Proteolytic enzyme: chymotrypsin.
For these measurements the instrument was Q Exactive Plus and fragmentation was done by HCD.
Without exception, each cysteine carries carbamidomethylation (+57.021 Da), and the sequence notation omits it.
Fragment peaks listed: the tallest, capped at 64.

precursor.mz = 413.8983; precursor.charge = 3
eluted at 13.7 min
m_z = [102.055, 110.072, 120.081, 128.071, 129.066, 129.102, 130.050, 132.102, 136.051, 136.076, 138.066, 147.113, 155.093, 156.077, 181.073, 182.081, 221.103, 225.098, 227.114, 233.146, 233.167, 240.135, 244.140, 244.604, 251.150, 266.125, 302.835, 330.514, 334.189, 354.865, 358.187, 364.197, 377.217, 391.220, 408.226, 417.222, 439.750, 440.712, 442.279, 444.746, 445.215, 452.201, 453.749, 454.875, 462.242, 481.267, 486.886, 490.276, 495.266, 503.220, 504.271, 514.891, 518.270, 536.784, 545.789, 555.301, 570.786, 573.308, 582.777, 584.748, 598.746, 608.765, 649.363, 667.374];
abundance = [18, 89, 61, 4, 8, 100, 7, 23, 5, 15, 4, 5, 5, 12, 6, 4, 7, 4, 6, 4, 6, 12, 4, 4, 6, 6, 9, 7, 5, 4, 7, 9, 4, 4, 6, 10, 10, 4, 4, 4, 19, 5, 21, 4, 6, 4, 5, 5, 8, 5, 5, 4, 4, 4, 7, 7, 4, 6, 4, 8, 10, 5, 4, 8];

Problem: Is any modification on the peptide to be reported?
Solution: No, none to report.

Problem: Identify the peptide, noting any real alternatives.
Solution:
- SRNSKPVHTTI (0.99)

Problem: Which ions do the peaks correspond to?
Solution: 132.102 -> y1 | 233.146 -> y2 | 667.374 -> y6 | 334.189 -> y6^2 | 244.140 -> b2 | 358.187 -> b3 | 445.215 -> b4 | 573.308 -> b5 | 453.749 -> b8^2 | 504.271 -> b9^2 | 649.363 -> y6-H2O | 227.114 -> b2-NH3 | 555.301 -> b5-H2O | 444.746 -> b8-H2O^2 | 495.266 -> b9-H2O^2 | 545.789 -> b10-H2O^2 | 417.222 -> a4 | 408.226 -> prec-NH3^3 | 110.072 -> Imm-H

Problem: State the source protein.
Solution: Calcium/calmodulin-dependent protein kinase type II subunit alpha (CAMK2A, Q9UQM7), residues 404 to 414.

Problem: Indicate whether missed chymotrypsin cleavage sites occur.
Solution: No.